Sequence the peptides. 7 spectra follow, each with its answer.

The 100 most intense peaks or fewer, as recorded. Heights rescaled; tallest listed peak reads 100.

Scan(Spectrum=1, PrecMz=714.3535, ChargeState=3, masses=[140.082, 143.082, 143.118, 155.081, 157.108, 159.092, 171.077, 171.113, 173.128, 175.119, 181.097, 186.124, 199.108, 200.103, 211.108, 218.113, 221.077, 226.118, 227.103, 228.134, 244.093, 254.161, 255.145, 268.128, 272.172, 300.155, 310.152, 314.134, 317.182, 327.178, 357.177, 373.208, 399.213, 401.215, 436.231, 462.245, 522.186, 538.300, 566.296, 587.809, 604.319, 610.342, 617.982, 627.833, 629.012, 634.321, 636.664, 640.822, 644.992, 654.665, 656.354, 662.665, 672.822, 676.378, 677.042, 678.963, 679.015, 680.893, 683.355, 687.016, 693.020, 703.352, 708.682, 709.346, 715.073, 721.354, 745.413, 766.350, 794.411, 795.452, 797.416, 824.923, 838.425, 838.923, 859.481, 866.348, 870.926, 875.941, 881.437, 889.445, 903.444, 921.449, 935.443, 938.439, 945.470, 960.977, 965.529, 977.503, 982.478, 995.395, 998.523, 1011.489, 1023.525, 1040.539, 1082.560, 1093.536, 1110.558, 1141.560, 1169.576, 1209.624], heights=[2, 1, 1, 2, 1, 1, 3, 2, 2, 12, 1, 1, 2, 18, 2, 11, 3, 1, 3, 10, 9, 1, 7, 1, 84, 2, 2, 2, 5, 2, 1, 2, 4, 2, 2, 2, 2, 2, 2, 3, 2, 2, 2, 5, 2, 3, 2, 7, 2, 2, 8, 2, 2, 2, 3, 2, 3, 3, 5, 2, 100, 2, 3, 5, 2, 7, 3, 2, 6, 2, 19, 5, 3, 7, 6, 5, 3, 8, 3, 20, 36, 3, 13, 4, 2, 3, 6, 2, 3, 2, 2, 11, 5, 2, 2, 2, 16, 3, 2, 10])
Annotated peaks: y(1) at 175.119; y(2) at 272.172; y(3) at 401.215; y(7) at 797.416; y(7)²⁺ at 399.213; y(9) at 1040.539; y(12)²⁺ at 656.354; y(14)²⁺ at 794.411; y(15)²⁺ at 875.941; b(11)²⁺ at 672.822; b(12)²⁺ at 721.354; b(15)²⁺ at 870.926; b(16)²⁺ at 935.443; y(1)-H2O at 157.108; y(2)-H2O at 254.161; y(2)-NH3 at 255.145; y(9)-NH3 at 1023.525; b(2)-CH4SO at 171.077; b(3)-CH4SO at 327.178; b(6)-CH4SO at 766.350; b(8)-CH4SO at 938.439; precursor-CH4SO³⁺ at 693.020; precursor-NH3³⁺ at 708.682; internal GLE at 300.155
Leading candidate: SM[Oxidation]RYFETAVSRPGLEEPR (99%)
Calculated monoisotopic mass: 2140.0371 Da
Precursor neutral mass: 2140.039 Da

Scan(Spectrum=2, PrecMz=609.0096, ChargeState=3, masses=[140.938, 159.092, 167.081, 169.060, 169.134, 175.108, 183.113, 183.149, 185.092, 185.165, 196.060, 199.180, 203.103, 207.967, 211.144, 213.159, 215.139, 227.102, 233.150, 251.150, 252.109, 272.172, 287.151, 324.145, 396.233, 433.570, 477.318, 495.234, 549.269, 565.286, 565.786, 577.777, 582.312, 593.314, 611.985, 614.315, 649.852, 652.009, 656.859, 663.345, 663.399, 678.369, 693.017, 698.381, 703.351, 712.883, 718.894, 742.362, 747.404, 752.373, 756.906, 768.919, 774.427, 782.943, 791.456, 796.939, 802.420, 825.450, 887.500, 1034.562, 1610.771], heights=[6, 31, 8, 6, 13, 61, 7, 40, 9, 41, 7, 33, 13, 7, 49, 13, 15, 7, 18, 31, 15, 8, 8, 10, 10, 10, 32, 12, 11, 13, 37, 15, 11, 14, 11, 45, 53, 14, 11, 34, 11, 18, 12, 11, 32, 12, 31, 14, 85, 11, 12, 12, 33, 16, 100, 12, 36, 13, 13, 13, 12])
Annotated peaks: y(2) at 233.150; y(10) at 1034.562; b(4) at 477.318; b(5) at 663.399; b(6) at 791.456; b(6)²⁺ at 396.233; b(12)²⁺ at 718.894; b(13)²⁺ at 747.404; b(14)²⁺ at 796.939; y(2)-H2O at 215.139; b(6)-NH3 at 774.427; a(2) at 199.180; internal LHWQ at 565.286; imm W at 159.092
Leading candidate: LLLHWQPPLSHNGVLT (90%)
Calculated monoisotopic mass: 1824.0046 Da
Precursor neutral mass: 1824.007 Da

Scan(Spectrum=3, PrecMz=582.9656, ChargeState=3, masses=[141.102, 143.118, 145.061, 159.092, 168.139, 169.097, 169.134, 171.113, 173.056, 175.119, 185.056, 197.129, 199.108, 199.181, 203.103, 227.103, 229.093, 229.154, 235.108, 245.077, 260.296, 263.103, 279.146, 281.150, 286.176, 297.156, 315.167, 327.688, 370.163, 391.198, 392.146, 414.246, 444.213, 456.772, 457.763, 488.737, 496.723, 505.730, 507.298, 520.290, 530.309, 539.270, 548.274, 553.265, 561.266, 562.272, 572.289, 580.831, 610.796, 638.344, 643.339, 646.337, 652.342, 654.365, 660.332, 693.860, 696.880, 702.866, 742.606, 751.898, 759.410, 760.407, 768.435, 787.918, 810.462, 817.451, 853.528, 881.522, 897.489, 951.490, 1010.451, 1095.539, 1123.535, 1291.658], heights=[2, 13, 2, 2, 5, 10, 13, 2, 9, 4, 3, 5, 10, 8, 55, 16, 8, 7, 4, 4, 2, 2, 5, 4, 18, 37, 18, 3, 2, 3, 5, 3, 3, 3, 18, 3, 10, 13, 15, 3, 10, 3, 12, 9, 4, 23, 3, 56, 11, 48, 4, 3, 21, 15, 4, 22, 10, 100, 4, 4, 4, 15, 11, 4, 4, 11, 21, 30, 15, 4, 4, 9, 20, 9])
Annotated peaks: y(8)²⁺ at 414.246; y(9)²⁺ at 457.763; y(10)²⁺ at 507.298; y(11)²⁺ at 580.831; y(12)²⁺ at 638.344; y(13)²⁺ at 702.866; y(14)²⁺ at 759.410; y(15)²⁺ at 787.918; b(2) at 173.056; y(6)-NH3 at 654.365; y(6)-NH3²⁺ at 327.688; y(8)-NH3 at 810.462; y(9)-NH3 at 897.489; y(13)-H2O²⁺ at 693.860; a(2) at 145.061; internal FVSG at 391.198; internal EDF at 392.146
Leading candidate: GDGIEDFVSGVPRAART (99%)
Calculated monoisotopic mass: 1745.8697 Da
Precursor neutral mass: 1745.875 Da

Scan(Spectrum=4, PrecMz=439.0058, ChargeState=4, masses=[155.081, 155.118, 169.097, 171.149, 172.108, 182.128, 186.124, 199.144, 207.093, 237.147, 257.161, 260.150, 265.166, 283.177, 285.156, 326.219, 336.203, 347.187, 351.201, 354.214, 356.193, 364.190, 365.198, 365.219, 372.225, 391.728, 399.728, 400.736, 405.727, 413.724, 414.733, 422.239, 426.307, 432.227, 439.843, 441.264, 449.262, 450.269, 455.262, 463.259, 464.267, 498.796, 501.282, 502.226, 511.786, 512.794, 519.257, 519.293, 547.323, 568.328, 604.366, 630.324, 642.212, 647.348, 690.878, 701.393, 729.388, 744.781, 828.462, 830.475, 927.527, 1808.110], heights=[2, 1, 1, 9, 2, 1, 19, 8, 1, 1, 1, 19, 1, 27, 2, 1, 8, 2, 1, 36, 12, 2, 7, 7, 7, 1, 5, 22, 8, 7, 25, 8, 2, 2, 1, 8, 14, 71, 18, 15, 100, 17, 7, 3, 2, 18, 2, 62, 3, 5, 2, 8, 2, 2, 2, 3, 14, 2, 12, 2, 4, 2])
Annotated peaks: y(3) at 365.219; y(4) at 422.239; y(5) at 519.293; y(5)²⁺ at 260.150; b(4) at 502.226; b(5) at 630.324; b(6) at 729.388; b(6)²⁺ at 365.198; b(7) at 828.462; b(7)²⁺ at 414.733; b(8) at 927.527; b(8)²⁺ at 464.267; b(9)²⁺ at 512.794; b(6)-H2O²⁺ at 356.193; b(7)-H2O²⁺ at 405.727; b(8)-H2O²⁺ at 455.262; a(6) at 701.393; internal PG at 155.081; internal VV-CO at 171.149; internal GK at 186.124; internal VV at 199.144; internal GKA at 257.161; internal PGK at 283.177; internal PGKA at 354.214; internal KVVV at 426.307; internal RESK at 501.282
Leading candidate: ERESKVVVPPLPGKAF (99%)
Calculated monoisotopic mass: 1751.9934 Da
Precursor neutral mass: 1751.994 Da

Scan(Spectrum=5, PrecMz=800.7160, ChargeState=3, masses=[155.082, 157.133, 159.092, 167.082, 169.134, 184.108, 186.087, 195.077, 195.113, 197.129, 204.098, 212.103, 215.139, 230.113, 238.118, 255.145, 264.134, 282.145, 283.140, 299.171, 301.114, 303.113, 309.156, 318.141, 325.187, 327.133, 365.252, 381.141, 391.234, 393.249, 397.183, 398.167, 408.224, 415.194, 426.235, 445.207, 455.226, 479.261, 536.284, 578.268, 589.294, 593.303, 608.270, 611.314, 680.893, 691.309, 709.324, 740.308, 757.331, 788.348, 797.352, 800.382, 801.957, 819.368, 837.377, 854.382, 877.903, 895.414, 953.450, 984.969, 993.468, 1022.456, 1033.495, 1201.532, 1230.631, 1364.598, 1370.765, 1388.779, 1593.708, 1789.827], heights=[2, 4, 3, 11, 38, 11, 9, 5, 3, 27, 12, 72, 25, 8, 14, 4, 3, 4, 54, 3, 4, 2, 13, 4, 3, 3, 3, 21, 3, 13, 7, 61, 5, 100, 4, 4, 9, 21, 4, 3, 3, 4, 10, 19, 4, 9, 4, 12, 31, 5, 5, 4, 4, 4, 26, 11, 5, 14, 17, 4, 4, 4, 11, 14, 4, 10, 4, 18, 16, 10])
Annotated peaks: y(2) at 204.098; y(3) at 318.141; y(4) at 415.194; y(6) at 611.314; b(2) at 155.082; b(4) at 327.133; b(5) at 455.226; b(8) at 757.331; b(9) at 854.382; b(12) at 1201.532; b(13) at 1364.598; b(15) at 1593.708; b(15)²⁺ at 797.352; b(17) at 1789.827; b(17)²⁺ at 895.414; b(19)²⁺ at 993.468; y(2)-H2O at 186.087; y(3)-NH3 at 301.114; y(4)-H2O at 397.183; y(4)-NH3 at 398.167; b(8)-NH3 at 740.308; b(15)-H2O²⁺ at 788.348; b(16)-NH3²⁺ at 837.377; b(19)-NH3²⁺ at 984.969; b(20)-NH3²⁺ at 1033.495; internal PV-CO at 169.134; internal NP-CO at 184.108; internal PP at 195.113; internal PV at 197.129; internal NP at 212.103; internal TQ at 230.113; internal PPS-H2O at 264.134; internal PPS at 282.145; internal PNA at 283.140; internal GMN at 303.113; internal NPP at 309.156; internal QPV at 325.187; internal PVPV at 393.249; internal PVPN at 408.224; internal TQPV at 426.235; internal PPSY at 445.207; internal PVPNA at 479.261; internal PPSYY at 608.270; internal PPSYYT at 709.324
Leading candidate: GPDGKGMNPPSYYTQPVPVPNAN (99%)
Calculated monoisotopic mass: 2399.1216 Da
Precursor neutral mass: 2399.126 Da

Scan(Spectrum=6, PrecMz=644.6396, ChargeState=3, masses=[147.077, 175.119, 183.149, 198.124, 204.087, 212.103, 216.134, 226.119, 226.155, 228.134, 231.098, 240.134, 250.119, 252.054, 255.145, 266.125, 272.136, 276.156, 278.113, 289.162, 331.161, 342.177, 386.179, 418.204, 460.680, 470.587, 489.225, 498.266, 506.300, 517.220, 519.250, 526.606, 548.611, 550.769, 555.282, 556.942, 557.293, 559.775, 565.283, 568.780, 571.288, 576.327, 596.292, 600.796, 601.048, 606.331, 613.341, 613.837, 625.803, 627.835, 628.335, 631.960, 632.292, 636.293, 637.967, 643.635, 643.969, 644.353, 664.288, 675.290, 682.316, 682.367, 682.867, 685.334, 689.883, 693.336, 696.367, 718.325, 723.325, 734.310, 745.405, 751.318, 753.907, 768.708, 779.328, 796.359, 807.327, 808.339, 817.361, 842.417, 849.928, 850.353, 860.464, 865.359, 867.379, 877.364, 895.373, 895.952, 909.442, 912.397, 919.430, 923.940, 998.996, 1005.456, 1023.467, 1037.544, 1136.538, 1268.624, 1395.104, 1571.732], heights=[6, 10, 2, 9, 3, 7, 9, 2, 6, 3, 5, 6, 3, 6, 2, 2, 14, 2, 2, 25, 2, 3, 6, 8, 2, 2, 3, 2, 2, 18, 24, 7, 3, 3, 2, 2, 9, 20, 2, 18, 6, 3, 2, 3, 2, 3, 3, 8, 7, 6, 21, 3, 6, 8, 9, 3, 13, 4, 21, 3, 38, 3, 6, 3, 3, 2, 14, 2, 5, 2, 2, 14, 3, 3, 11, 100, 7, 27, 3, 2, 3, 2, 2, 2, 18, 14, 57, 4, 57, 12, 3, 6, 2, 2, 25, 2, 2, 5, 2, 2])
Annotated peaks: y(1) at 175.119; y(2) at 289.162; y(3) at 418.204; y(4) at 519.250; y(5) at 682.316; y(6) at 796.359; y(7) at 909.442; y(8) at 1037.544; y(11) at 1268.624; b(2) at 272.136; b(3) at 386.179; b(4) at 517.220; b(5) at 664.288; b(6) at 751.318; b(7) at 808.339; b(8) at 895.373; b(9) at 1023.467; b(10)²⁺ at 568.780; b(11)²⁺ at 625.803; y(6)-NH3 at 779.328; b(8)-H2O at 877.364; b(9)-H2O at 1005.456; b(10)-H2O²⁺ at 559.775; a(4) at 489.225; a(5) at 636.293; a(6) at 723.325; a(8) at 867.379; internal SK-H2O at 198.124; internal SK at 216.134; internal IN at 228.134; internal TE at 231.098; internal NY-CO at 250.119; internal NY at 278.113
Leading candidate: RDNMFSGSKINYTENR (99%)
Calculated monoisotopic mass: 1930.8956 Da
Precursor neutral mass: 1930.897 Da

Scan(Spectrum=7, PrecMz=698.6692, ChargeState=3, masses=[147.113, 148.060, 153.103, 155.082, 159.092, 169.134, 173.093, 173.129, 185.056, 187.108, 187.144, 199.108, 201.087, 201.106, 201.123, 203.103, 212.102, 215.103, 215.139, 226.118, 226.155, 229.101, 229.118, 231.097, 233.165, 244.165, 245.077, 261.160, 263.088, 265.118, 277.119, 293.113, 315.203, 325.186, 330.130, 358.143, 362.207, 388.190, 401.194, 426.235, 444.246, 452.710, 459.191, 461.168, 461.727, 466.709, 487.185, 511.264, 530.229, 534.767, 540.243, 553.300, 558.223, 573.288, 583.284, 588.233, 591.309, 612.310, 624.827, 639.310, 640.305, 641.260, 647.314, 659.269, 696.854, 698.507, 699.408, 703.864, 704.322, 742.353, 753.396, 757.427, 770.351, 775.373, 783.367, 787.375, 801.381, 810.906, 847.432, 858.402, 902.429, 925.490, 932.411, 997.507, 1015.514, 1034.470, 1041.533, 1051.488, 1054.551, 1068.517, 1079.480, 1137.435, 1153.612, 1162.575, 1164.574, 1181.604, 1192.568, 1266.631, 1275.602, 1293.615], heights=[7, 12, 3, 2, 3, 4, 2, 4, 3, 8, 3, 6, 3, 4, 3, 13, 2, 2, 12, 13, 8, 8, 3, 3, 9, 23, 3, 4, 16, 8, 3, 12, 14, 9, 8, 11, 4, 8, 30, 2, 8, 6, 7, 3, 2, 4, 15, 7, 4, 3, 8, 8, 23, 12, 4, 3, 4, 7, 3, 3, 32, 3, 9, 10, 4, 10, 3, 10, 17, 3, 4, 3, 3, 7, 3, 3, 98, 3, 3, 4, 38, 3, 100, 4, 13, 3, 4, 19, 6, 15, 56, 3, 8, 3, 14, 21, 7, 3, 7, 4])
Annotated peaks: y(1) at 147.113; y(2) at 244.165; y(3) at 315.203; y(4) at 444.246; y(5) at 573.288; y(7) at 801.381; y(7)²⁺ at 401.194; y(8) at 902.429; y(9) at 1015.514; y(10) at 1162.575; b(2) at 155.082; b(5) at 511.264; b(6) at 640.305; b(8) at 932.411; b(8)²⁺ at 466.709; b(9) at 1079.480; b(9)²⁺ at 540.243; b(10) at 1192.568; b(11) at 1293.615; b(11)²⁺ at 647.314; y(2)-H2O at 226.155; y(4)-H2O at 426.235; y(7)-H2O at 783.367; y(9)-H2O at 997.507; b(11)-H2O at 1275.602; a(6) at 612.310; a(9) at 1051.488; a(10) at 1164.574; internal AE-CO at 173.093; internal LT-CO at 187.144; internal TP at 199.108; internal AE at 201.087; internal PM-CO at 201.106; internal LT at 215.139; internal PM at 229.101; internal FL-CO at 233.165; internal FL at 261.160; internal EY-CO at 265.118; internal EF at 277.119; internal EY at 293.113; internal AEE at 330.130; internal PME at 358.143; internal FLT at 362.207; internal TPME at 459.191; internal MEEA at 461.168; internal PMEE at 487.185; internal PMEEA at 558.223; internal PRAEE at 583.284
Leading candidate: GPRAEEYEFLTPMEEAPK (99%)
Calculated monoisotopic mass: 2092.9776 Da
Precursor neutral mass: 2092.986 Da

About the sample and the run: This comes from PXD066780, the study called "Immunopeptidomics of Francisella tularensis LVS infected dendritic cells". Prep note: protease digestion skipped. Which instrument? Q Exactive.